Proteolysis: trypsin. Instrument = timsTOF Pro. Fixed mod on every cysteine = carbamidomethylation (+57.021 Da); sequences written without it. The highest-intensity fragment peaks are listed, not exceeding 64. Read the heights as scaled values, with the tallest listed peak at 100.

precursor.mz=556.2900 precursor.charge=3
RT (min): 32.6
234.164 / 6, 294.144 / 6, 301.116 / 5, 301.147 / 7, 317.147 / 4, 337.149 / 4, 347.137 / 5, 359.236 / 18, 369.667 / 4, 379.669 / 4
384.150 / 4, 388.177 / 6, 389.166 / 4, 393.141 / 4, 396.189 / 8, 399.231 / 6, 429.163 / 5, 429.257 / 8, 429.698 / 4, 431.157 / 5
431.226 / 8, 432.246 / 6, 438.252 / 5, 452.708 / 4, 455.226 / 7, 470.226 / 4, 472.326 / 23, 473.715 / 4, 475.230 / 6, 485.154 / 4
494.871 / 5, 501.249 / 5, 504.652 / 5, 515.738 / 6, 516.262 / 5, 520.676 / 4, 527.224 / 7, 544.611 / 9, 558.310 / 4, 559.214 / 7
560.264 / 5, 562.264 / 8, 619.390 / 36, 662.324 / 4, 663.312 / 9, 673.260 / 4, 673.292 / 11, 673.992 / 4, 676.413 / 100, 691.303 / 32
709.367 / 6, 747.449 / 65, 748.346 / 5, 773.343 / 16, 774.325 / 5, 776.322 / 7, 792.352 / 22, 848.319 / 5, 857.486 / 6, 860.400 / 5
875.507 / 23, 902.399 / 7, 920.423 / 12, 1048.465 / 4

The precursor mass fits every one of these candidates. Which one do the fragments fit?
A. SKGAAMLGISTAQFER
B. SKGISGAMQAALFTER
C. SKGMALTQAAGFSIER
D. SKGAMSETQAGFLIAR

Answer: D (SKGAMSETQAGFLIAR). b and y ions with a match: 0 for A, 0 for B, 1 for C and 13 for D.

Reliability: 99%
Assigned peaks:
* 676.413 = y6
* 747.449 = y7
* 619.390 = y5
* 691.303 = b7
* 472.326 = y4
* 875.507 = y8
* 792.352 = b8
* 359.236 = y3
* 920.423 = b9
* 673.292 = b7-H2O
* 663.312 = a7
* 562.264 = b6
* 301.147 = internal TQA
* 902.399 = b9-H2O
* 475.230 = b5
* 515.738 = b11-H2O 2+
* 347.137 = internal GAMS
* 438.252 = y8 2+
* 337.149 = b7-H2O 2+
* 1048.465 = b11